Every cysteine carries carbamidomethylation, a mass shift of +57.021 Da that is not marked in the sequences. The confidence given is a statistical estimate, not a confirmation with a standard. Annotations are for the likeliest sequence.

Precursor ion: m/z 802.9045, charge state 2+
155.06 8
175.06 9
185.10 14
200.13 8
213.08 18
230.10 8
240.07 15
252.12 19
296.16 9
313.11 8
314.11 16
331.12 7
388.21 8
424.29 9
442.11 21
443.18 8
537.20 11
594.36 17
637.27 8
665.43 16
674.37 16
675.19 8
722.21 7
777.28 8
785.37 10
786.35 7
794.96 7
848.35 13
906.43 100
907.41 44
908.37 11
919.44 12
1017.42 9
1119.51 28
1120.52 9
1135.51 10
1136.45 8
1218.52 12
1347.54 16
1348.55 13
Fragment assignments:
ion	m/z
y1 +K(+8)	155.06
y2 +P	252.12
y5 +PST	537.20
y6 +G	594.36
y7 +Q	722.21
y9 +PS	906.43
y11 +TQ	1135.51
y13 +PD	1347.54
y13++	674.37
y10-NH3	1017.42
y13-H2O++	665.43
b3-H2O	240.07
a3	230.10
a5	442.11
y9 isotope	907.41
y11 isotope	1136.45
y13 isotope	1348.55
ID: GSLPDTQPSQGPSTPK(+8)
ID confidence: 99%
Other contenders: none
Theoretical neutral mass: 1603.7933 Da | Mass error: +0.7 ppm | Explained intensity: 58% | Backbone bonds with an ion: 8 of 15 | Order not fixed by the main ion series: G1-L3, P4-D5, T6-Q7, P8-S9, P12-T14

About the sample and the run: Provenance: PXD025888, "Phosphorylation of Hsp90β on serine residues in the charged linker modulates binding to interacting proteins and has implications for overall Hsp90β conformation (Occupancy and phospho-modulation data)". The sample comes from Homo sapiens. The data come from Orbitrap Fusion. Fragment m/z values are accurate only to about 0.5.